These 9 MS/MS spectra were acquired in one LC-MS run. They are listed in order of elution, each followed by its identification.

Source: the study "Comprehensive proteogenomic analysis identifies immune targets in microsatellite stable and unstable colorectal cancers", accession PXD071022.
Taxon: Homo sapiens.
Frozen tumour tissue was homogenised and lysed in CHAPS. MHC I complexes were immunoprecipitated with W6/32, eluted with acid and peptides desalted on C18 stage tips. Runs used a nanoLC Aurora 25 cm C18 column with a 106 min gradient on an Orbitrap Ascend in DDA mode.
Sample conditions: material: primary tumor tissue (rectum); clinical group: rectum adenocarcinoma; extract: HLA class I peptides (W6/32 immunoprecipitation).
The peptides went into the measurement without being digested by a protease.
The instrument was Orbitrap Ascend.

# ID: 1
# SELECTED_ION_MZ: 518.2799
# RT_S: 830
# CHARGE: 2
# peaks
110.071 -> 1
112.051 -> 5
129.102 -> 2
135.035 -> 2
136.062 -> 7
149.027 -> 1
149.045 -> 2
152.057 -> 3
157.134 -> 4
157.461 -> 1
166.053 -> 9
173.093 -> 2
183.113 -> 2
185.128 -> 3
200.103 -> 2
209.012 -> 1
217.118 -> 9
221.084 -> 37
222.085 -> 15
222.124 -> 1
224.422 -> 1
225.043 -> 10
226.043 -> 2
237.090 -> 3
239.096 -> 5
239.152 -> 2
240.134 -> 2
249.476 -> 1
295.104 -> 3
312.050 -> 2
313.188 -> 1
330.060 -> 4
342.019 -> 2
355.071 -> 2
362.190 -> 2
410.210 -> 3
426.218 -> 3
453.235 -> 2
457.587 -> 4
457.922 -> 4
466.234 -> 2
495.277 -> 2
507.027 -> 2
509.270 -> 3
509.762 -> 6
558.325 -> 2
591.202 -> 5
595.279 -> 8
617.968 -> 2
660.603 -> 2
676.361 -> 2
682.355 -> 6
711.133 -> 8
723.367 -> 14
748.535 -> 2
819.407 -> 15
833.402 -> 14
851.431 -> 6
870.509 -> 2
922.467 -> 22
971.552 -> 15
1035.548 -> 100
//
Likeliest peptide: LAQKEKTAM[+15.9949]
Reliability: secure
Mods: oxidation on M9
Bond coverage: 7 of 8
Organism: Homo sapiens
Order not fixed by the main ion series: K6-T7
Peak labels: a2 at 157.13 | y1 at 166.05 | y2-CH4SO at 173.09 | b2 at 185.13 | y2 at 237.09 | b3 at 313.19 | y6^2+ at 362.19 | y7^2+ at 426.22 | y4 at 466.23 | p-H2O^2+ at 509.27 | p-NH3^2+ at 509.76 | y5 at 595.28 | y6 at 723.37 | y7 at 851.43 | b8 at 870.51 | y8 at 922.47 | p at 1035.55

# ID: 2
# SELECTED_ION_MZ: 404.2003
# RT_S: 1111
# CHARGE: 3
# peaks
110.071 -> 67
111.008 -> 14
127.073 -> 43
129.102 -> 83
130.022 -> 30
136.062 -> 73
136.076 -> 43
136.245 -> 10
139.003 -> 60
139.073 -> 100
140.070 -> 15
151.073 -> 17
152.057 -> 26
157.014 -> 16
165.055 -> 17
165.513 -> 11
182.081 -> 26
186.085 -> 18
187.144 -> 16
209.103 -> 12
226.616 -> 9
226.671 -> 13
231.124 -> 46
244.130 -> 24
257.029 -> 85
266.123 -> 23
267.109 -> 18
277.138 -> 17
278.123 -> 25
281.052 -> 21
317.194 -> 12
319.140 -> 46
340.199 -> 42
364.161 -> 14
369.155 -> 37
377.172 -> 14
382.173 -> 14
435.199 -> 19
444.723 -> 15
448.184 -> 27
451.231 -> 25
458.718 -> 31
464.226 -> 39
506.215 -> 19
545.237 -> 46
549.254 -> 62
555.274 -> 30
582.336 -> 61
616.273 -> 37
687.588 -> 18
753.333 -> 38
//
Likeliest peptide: LTDKHAPEHY
Reliability: secure
Mods: none
Bond coverage: 7 of 9
Organism: Homo sapiens
Order not fixed by the main ion series: T2-K4
Peak labels: imm(H) at 110.07 | imm(Y) at 136.08 | y1 at 182.08 | a2 at 187.14 | y2 at 319.14 | int(PEH) at 364.16 | y6^2+ at 377.17 | int(HAPE) at 435.20 | y3 at 448.18 | y4 at 545.24 | y9^2+ at 549.25 | y5 at 616.27 | y6 at 753.33

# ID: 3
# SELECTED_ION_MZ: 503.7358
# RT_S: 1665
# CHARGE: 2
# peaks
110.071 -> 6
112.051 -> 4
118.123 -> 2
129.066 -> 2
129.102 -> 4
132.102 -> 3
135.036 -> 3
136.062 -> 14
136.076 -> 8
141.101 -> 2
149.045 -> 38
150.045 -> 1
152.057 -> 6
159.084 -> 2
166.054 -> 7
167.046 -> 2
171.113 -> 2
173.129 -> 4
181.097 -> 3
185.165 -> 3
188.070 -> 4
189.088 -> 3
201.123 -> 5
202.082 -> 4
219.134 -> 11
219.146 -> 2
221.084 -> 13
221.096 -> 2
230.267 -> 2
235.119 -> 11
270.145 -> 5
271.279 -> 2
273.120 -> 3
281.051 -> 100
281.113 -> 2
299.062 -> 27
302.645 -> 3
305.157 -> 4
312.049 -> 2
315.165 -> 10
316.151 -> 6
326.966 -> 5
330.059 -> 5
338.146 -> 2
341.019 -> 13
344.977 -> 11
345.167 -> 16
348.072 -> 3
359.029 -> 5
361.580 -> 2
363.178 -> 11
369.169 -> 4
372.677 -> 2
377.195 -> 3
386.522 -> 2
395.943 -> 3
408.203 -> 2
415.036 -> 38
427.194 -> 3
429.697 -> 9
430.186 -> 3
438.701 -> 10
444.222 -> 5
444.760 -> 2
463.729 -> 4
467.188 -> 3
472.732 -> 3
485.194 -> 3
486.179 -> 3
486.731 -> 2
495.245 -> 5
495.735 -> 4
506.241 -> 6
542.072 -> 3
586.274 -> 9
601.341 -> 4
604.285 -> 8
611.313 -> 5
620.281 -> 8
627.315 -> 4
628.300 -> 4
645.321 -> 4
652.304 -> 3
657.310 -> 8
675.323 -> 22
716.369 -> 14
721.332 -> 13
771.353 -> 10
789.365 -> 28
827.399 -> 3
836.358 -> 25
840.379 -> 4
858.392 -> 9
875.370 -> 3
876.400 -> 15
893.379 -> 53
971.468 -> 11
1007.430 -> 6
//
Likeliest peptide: LGDTNERAM
Reliability: probable
Mods: none
Bond coverage: 7 of 8
Organism: Homo sapiens
Order not fixed by the main ion series: A8-M9
Peak labels: b2 at 171.11 | y2 at 221.10 | y3 at 377.20 | y4 at 506.24 | y5 at 620.28 | y6 at 721.33 | y7 at 836.36 | b8-NH3 at 840.38 | y8-H2O at 875.37 | y8 at 893.38

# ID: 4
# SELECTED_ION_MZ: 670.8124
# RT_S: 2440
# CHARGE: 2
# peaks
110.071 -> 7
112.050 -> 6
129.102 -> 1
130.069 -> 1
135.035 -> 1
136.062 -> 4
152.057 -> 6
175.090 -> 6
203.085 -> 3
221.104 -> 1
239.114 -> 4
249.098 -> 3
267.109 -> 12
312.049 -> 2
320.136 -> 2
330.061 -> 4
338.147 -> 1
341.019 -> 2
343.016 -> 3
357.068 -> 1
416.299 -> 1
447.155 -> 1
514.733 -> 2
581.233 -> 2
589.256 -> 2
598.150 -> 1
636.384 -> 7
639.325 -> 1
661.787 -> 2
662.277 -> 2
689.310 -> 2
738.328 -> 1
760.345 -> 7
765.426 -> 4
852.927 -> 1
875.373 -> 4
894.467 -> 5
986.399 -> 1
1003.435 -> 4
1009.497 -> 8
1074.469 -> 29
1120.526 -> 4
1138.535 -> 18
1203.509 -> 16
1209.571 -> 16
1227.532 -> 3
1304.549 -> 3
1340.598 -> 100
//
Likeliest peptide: MAEDEEGYRKL
Reliability: secure
Mods: none
Bond coverage: 7 of 10
Order not fixed by the main ion series: G7-Y8, R9-L11
Peak labels: a2 at 175.09 | b2 at 203.09 | y3 at 416.30 | b4 at 447.16 | y5 at 636.38 | y6 at 765.43 | y7 at 894.47 | y8 at 1009.50 | y9-H2O at 1120.53 | y9 at 1138.54 | y10 at 1209.57
Probably co-isolated: HEAQDAGYRMY (2+, m/z 670.79): b2 at 267.11 | b3 at 338.15 | b5 at 581.23 | y5 at 689.31 | y6 at 760.35 | y7 at 875.37 | y8 at 1003.44 | y9 at 1074.47 | y10 at 1203.51

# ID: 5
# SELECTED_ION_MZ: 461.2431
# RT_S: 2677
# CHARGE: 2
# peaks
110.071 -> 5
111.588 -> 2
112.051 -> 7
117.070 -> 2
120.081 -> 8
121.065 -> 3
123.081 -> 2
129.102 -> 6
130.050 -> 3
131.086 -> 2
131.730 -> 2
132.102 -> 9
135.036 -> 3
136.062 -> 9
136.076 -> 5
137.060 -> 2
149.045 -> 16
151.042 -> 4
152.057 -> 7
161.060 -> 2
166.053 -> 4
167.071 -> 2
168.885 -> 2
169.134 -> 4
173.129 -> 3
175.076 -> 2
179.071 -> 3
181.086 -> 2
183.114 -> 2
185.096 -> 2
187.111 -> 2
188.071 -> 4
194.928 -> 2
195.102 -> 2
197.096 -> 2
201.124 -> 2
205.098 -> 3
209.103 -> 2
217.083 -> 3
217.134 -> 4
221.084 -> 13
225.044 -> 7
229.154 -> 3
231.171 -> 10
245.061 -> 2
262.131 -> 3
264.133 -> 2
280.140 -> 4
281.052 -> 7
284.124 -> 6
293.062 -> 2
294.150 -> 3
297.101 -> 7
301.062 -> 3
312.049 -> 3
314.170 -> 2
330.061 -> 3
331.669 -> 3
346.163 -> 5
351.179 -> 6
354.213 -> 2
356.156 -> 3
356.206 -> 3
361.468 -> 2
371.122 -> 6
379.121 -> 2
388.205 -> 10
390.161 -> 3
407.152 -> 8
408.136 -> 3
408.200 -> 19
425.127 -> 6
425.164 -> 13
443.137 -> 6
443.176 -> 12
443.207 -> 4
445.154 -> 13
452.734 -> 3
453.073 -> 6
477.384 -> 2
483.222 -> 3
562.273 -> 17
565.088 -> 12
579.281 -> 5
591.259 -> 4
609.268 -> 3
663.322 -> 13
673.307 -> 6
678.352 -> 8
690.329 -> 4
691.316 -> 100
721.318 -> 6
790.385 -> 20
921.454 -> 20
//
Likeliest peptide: HAAAGPGEVL
Reliability: secure
Mods: none
Bond coverage: 7 of 9
Organism: Homo sapiens
Order not fixed by the main ion series: H1-A2, P6-G7
Peak labels: imm(H) at 110.07 | y1 at 132.10 | b2 at 209.10 | y2 at 231.17 | b3-H2O at 262.13 | b3 at 280.14 | int(PGE) at 284.12 | b8^2+ at 346.16 | b4 at 351.18 | b5 at 408.20 | p-NH3^2+ at 452.73 | b7 at 562.27 | a8 at 663.32 | b8-H2O at 673.31 | b8 at 691.32 | b9 at 790.39

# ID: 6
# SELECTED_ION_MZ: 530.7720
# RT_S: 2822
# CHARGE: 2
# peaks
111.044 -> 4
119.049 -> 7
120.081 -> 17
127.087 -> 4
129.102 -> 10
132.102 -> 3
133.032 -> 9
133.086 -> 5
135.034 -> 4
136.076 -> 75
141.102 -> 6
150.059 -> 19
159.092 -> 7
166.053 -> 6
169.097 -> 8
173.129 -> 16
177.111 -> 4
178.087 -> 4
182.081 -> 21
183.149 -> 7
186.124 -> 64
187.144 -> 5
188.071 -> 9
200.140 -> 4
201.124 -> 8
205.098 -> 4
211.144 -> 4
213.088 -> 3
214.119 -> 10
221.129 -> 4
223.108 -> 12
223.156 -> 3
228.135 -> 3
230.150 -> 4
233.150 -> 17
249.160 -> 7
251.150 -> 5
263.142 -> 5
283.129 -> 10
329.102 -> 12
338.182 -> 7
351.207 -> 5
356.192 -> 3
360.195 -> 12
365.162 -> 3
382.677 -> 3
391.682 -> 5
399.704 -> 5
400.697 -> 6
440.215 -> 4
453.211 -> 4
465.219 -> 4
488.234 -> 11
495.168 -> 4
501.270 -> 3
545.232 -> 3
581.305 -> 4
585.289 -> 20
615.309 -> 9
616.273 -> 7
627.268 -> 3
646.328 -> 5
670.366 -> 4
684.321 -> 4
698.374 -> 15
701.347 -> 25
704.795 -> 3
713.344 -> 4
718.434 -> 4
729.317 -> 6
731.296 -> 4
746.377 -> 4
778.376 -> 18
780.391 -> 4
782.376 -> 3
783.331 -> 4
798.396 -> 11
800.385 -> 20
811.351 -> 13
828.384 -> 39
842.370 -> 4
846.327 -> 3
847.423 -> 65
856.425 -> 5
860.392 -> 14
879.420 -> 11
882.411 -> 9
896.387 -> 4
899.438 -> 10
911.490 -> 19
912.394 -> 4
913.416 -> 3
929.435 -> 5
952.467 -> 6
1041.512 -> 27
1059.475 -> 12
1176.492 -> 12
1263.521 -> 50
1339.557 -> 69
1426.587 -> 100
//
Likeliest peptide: NVTKEEPLM
Reliability: secure
Mods: none
Bond coverage: 5 of 8
Organism: Homo sapiens
Order not fixed by the main ion series: N1-V2, K4-E6
Peak labels: y1 at 150.06 | a2 at 186.12 | b2 at 214.12 | y2 at 263.14 | y3 at 360.20 | b7^2+ at 399.70 | int(TKEE) at 488.23 | b6-NH3 at 684.32 | b6 at 701.35 | y6 at 746.38 | b7-H2O at 780.39 | b7 at 798.40 | y7 at 847.42 | b8 at 911.49
Probably co-isolated: YSSSRYDDYDRY (3+, m/z 530.56): y1 at 182.08 | y2 at 338.18 | y3 at 453.21 | y4 at 616.27 | y5 at 731.30 | y6 at 846.33 | y10 at 1339.56 | y11 at 1426.59

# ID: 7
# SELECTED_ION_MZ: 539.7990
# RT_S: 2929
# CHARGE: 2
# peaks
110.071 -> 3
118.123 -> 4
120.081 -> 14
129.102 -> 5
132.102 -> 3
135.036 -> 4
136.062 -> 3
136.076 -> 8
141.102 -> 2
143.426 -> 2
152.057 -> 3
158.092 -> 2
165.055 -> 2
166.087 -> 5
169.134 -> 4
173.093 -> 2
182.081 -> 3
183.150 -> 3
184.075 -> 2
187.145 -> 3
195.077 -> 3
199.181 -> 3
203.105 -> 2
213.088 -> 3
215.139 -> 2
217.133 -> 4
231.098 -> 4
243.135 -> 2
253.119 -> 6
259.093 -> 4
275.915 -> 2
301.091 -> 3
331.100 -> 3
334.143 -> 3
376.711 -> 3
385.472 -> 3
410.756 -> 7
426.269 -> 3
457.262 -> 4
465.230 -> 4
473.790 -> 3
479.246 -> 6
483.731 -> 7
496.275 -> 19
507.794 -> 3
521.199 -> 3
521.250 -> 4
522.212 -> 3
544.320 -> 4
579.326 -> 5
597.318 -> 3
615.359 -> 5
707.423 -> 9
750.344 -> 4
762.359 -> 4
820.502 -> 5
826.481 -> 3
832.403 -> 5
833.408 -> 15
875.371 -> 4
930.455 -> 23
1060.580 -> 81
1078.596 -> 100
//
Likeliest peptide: EELKRVASF
Reliability: probable
Mods: none
Bond coverage: 5 of 8
Organism: Homo sapiens
Order not fixed by the main ion series: R5-A7
Peak labels: imm(F) at 120.08 | y1 at 166.09 | a2 at 231.10 | y2 at 253.12 | b2 at 259.09 | y7^2+ at 410.76 | b8^2+ at 457.26 | y5 at 579.33 | y6 at 707.42 | y7 at 820.50 | b7 at 826.48 | p at 1078.60

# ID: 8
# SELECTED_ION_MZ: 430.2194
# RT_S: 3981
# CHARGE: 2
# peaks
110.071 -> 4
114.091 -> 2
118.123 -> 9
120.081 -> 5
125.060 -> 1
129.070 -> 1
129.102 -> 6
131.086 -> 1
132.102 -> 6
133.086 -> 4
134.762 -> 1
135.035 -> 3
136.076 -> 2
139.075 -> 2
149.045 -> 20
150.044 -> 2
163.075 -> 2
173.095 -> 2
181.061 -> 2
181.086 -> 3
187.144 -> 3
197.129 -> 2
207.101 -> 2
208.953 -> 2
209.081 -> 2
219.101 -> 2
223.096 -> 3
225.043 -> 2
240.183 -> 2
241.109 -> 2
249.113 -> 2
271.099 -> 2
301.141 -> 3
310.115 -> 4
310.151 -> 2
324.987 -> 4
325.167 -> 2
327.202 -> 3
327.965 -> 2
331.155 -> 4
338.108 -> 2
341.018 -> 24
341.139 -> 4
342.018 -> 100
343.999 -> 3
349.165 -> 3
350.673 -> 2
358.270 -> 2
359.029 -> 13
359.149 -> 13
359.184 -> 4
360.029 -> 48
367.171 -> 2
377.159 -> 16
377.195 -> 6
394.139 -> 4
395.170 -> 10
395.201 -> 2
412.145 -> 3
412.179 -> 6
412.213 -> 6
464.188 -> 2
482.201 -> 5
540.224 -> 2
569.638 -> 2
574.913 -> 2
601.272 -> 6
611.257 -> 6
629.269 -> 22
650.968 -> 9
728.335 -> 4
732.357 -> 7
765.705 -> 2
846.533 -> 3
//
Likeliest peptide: TAHGDFVL
Reliability: probable
Mods: none
Bond coverage: 6 of 7
Organism: Homo sapiens
Order not fixed by the main ion series: T1-A2
Peak labels: imm(H) at 110.07 | y1-H2O at 114.09 | imm(F) at 120.08 | y1 at 132.10 | b2 at 173.10 | b3 at 310.15 | b4-H2O at 349.17 | b4 at 367.17 | b5-H2O at 464.19 | b5 at 482.20 | a6 at 601.27 | b6-H2O at 611.26 | b6 at 629.27 | b7 at 728.34

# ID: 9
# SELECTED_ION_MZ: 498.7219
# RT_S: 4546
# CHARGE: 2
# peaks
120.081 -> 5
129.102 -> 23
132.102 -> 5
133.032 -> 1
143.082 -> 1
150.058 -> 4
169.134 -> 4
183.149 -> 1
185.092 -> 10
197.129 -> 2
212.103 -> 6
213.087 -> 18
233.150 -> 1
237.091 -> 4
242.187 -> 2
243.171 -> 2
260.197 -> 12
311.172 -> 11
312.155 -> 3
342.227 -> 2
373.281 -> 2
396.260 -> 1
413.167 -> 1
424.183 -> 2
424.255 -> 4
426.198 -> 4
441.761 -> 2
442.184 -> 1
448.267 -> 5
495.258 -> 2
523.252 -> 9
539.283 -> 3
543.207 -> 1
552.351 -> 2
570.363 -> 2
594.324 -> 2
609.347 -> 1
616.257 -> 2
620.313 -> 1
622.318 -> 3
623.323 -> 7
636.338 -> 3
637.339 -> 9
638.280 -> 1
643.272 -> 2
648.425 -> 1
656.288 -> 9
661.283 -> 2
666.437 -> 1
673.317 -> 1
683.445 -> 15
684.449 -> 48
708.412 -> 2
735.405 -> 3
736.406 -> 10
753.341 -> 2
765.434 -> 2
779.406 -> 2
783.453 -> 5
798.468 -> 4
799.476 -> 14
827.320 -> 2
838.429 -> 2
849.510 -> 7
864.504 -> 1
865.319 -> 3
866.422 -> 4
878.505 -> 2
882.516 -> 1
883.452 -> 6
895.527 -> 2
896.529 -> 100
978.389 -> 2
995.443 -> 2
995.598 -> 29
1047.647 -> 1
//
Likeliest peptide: TPEGEFVSM
Reliability: probable
Mods: none
Bond coverage: 3 of 8
Organism: Homo sapiens
Order not fixed by the main ion series: T1-F6
Peak labels: imm(F) at 120.08 | y1 at 150.06 | y2 at 237.09 | b6-H2O at 643.27 | b6 at 661.28
Probably co-isolated: VPDPNVIKL (2+, m/z 497.80): y1 at 132.10 | b2 at 197.13 | y2 at 260.20 | b3 at 312.16 | y3 at 373.28 | b5 at 523.25 | b6 at 622.32 | y6 at 683.45 | b7 at 735.41 | y7 at 798.47 | y8 at 895.53